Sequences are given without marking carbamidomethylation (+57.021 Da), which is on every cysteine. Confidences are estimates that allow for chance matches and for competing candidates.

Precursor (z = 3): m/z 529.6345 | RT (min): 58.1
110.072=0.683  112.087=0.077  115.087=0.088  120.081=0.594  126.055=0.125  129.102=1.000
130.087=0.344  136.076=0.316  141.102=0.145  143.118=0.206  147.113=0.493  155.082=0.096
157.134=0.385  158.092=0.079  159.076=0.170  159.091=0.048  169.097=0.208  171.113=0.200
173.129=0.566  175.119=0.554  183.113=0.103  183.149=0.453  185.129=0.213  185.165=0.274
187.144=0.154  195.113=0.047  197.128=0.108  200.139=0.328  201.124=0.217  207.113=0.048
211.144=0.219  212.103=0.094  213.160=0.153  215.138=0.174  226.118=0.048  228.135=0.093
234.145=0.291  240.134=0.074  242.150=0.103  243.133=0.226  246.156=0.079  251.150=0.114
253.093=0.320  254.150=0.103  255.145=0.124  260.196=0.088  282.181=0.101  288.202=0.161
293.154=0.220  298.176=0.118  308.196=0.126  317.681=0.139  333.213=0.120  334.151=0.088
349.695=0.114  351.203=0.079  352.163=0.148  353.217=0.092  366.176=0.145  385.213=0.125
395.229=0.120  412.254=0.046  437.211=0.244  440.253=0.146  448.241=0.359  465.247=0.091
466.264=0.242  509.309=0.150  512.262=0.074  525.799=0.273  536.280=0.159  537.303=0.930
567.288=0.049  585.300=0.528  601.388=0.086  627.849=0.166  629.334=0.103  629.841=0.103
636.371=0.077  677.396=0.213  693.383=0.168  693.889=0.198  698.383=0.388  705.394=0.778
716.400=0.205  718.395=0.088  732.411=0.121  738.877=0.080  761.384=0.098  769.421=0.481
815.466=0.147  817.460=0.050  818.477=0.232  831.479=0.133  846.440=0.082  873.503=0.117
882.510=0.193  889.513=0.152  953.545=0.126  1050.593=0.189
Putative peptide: PPLSAAPALALHDVSK
How sure: secure, 99%
PTMs: none
Calculated mass: 1585.8828 Da
Intensity explained: 50%
From protein: Heme ABC exporter, ATP-binding protein CcmA (ccmA, Q1D7B6)
Annotated peaks:
mz,ion
147.113,y1
234.145,y2
333.213,y3
448.241,y4
585.300,y5
293.154,y5++
698.383,y6
349.695,y6++
769.421,y7
385.213,y7++
882.510,y8
953.545,y9
1050.593,y10
525.799,y10++
195.113,b2
308.196,b3
395.229,b4
466.264,b5
537.303,b6
705.394,b8
818.477,b9
889.513,b10
627.849,b13++
129.102,y1-H2O
130.087,y1-NH3
567.288,y5-H2O
509.309,a6
677.396,a8
240.134,internal AAP
282.181,internal PAL
298.176,internal PLS
352.163,internal HDV
353.217,internal APAL
366.176,internal LHD
437.211,internal ALHD
440.253,internal PLSAA
465.247,internal LHDV
110.072,immonium H

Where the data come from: Organism(s): Myxococcus xanthus DK 1622. Sample conditions: strain: DK1622 derivative. Proteins were cut into peptides with trypsin. The measurements were made on Q Exactive.